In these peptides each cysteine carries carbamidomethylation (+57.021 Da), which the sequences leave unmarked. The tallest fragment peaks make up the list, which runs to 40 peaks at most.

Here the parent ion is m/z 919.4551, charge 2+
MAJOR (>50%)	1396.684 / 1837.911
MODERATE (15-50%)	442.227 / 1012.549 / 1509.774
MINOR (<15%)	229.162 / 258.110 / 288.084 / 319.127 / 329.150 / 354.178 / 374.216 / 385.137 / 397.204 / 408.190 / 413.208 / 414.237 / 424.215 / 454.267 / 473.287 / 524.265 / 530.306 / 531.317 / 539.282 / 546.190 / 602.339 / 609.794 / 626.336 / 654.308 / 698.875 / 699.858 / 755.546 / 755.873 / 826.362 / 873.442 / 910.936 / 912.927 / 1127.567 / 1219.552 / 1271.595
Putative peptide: AAADLPDGDPSGGLAGVAQR
Estimated confidence: 0.90
Modifications: none; Elemental formula: C76H124N24O29; Calculated monoisotopic mass: 1836.8966 Da; Error: -0.5 ppm; Explained intensity: 79%; Cleavages seen: 9 of 19; Protein: Pentacotripeptide-repeat region of PRORP domain-containing protein (CHLRE_09g412150v5, A0A2K3DFQ8); Protein positions: 856-875; Organism: Chlamydomonas reinhardtii; Observed mass: 1836.896 Da
Interpreted peaks: 1396.684 -> y15 | 1837.911 -> p | 1012.549 -> y11 | 1509.774 -> y16 | 442.227 -> b5 | 826.362 -> b9 | 385.137 -> internal PDGD | 414.237 -> a5 | 329.150 -> b4 | 530.306 -> y5 | 424.215 -> b5-H2O | 1127.567 -> y12 | 473.287 -> y4 | 374.216 -> y3 | 910.936 -> p-NH3^2 | 258.110 -> internal AAD | 1219.552 -> b14-H2O | 539.282 -> b6 | 288.084 -> internal DGD | 654.308 -> b7

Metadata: This sample is of Chlamydomonas reinhardtii origin. The study asks how mitochondrial complex I, including the ferredoxin bridge and carbonic anhydrase domain, is assembled in Chlamydomonas reinhardtii, focusing on the assembly factor NDUFAF3. Mitochondria from a strain with C-terminally 3xFLAG-tagged NDUFAF3 were used for anti-FLAG immunoprecipitations, compared with wild-type mitochondria. Protein G immunoprecipitations with or without TYKY antibodies were also run, and interacting proteins were identified by mass spectrometry. Sample conditions: material: purified mitochondria; extract: immunoprecipitation eluate. The peptides come from proteins digested with trypsin. These spectra were measured on Q Exactive.